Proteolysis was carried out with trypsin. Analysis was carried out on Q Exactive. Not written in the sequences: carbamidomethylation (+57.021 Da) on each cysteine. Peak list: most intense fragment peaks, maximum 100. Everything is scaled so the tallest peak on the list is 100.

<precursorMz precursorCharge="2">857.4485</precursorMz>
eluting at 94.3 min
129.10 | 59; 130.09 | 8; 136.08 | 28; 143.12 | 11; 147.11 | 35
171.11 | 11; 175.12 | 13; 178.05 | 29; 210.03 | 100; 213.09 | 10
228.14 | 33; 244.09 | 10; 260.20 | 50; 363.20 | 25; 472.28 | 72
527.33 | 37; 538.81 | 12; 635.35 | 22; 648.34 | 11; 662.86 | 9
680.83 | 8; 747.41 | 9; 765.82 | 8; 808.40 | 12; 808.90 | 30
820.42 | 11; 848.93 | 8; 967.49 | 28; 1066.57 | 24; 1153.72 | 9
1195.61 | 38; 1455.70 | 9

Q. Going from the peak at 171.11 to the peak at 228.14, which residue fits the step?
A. Delta = 57.03; match: glycine (G) (residue mass 57.02).

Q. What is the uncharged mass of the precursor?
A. Neutral mass: 1712.882 Da; formula: (m/z − 1.00728) × 2.

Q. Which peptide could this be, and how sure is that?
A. VAGYKEVFGQYPDIK
Assignment confidence: high, 99%
Runners-up: nothing close

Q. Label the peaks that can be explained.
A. y1-H2O at 129.10, y1-NH3 at 130.09, Y immonium at 136.08, a2 at 143.12, y1 at 147.11, b2 at 171.11, int. PD at 213.09, b3 at 228.14, y2 at 260.20, y4 at 472.28, y5 at 635.35, b6 at 648.34, b7 at 747.41, y7 at 820.42, p-NH3 2+ at 848.93, y8 at 967.49, y9 at 1066.57, y10 at 1195.61

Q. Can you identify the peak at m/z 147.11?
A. m/z 147.11 is due to y1, that is, the last residue (K), charge 1+.